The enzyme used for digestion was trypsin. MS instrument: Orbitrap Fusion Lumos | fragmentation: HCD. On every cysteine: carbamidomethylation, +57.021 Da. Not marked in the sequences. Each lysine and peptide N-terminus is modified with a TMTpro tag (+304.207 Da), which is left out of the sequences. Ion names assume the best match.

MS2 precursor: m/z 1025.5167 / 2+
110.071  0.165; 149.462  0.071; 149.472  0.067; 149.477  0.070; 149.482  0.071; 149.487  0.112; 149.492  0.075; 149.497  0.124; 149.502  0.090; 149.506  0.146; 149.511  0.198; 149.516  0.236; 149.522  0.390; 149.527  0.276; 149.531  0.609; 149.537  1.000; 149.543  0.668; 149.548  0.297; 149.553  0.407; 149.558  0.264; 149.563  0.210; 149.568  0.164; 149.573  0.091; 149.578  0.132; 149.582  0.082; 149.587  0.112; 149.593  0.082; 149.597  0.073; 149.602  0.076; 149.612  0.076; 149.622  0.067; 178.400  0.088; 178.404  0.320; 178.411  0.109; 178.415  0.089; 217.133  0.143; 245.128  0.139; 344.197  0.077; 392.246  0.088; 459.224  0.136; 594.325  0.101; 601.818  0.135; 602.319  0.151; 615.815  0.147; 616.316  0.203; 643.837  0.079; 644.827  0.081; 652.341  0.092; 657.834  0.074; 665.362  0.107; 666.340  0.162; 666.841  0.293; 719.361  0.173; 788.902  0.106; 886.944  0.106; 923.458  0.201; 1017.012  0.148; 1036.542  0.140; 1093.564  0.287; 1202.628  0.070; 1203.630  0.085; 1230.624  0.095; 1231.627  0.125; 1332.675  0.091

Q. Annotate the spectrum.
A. {"y6": 719.361, "b1": 392.246, "b3": 594.325, "b4": 665.362, "b7": 923.458, "b8": 1036.542, "b9": 1093.564, "b10": 1230.624, "b10++": 615.815, "b11++": 666.340, "a10": 1202.628, "precursor-NH3++": 1017.012, "imm H": 110.071, "b10++ iso1": 616.316, "a10 iso1": 1203.630, "b10 iso1": 1231.627}

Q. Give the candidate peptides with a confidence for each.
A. {"SMAASGNLGHTPFVDEL": "high"}

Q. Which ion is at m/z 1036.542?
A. Peak m/z 1036.542 -> b8: the first 8 residues (SMAASGNL), charge 1+.

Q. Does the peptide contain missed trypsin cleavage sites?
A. Missed sites: 0.

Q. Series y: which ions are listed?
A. y6.